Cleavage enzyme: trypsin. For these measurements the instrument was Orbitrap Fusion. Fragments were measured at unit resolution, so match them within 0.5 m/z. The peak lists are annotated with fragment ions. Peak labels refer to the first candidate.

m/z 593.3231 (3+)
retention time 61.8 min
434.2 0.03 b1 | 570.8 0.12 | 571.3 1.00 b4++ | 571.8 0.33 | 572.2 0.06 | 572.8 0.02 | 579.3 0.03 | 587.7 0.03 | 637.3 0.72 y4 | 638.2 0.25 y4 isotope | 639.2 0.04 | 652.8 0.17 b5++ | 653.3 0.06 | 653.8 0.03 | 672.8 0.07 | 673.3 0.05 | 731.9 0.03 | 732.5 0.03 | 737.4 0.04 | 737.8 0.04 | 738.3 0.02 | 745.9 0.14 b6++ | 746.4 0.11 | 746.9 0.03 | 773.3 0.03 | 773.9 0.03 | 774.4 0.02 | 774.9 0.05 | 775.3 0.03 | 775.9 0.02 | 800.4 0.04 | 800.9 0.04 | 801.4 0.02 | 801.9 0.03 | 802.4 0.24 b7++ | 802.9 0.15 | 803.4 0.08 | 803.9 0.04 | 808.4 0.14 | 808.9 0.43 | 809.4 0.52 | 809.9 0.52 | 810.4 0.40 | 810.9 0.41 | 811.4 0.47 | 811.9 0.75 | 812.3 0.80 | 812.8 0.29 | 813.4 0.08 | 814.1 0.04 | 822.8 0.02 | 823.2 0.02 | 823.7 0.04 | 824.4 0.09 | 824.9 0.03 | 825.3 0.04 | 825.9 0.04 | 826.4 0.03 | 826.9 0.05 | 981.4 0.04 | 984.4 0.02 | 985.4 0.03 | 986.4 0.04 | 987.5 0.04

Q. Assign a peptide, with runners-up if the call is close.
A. [+304.2071]-EK[+304.2071]C[+57.0215]DYWIR
Probability correct: 0.95

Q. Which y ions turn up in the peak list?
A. y4.